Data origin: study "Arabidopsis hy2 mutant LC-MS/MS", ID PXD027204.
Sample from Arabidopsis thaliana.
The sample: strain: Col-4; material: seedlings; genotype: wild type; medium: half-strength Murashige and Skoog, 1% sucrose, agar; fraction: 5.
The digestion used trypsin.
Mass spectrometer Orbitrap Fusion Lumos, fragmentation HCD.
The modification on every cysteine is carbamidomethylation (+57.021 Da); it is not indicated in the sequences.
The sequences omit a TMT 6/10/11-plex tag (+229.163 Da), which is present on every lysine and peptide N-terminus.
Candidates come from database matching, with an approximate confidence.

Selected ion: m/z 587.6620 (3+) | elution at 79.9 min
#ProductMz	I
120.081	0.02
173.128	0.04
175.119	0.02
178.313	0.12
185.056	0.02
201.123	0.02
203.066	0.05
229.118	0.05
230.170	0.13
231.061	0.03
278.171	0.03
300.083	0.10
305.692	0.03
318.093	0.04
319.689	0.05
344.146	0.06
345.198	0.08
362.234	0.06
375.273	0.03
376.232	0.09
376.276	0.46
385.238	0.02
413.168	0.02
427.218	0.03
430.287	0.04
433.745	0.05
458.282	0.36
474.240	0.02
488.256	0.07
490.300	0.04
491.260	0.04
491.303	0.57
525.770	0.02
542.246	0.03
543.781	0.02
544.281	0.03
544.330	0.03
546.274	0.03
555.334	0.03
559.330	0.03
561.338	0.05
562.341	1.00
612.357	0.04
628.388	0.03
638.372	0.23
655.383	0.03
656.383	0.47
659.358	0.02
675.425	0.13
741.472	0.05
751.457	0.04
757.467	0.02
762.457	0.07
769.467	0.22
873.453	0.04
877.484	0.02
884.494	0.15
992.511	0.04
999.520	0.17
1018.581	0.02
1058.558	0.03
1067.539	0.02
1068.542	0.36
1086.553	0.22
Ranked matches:
1. DLPTLDDSLADK (prob. 99%)
Formula: C71[13C]8H131N15[15N]2O27
Error: +1.8 ppm
Explained intensity: 83%
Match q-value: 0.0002
Neutral mass: 1759.964 Da
Residues the ladder does not order: none
Assignments: SL-28 internal at 173.128, DS-18 internal at 185.056, SL internal at 201.123, DS internal at 203.066, LD internal at 229.118, tag ion at 230.170, DD internal at 231.061, DDS-18 internal at 300.083, DDS internal at 318.093, LDD internal at 344.146, b(1) at 345.198, y(1) at 376.276, PTLD internal at 427.218, a(2) at 430.287, b(2) at 458.282, y(2) at 491.303, PTLDD internal at 542.246, y(3)-18 at 544.330, b(3) at 555.334, y(3) at 562.341, a(4) at 628.388, b(4)-18 at 638.372, b(4) at 656.383, y(4) at 675.425, a(5) at 741.472, b(5)-18 at 751.457, y(5) at 762.457, b(5) at 769.467, y(6) at 877.484, b(6) at 884.494, y(7) at 992.511, b(7) at 999.520, a(8) at 1058.558, b(8)-18 at 1068.542, b(8) at 1086.553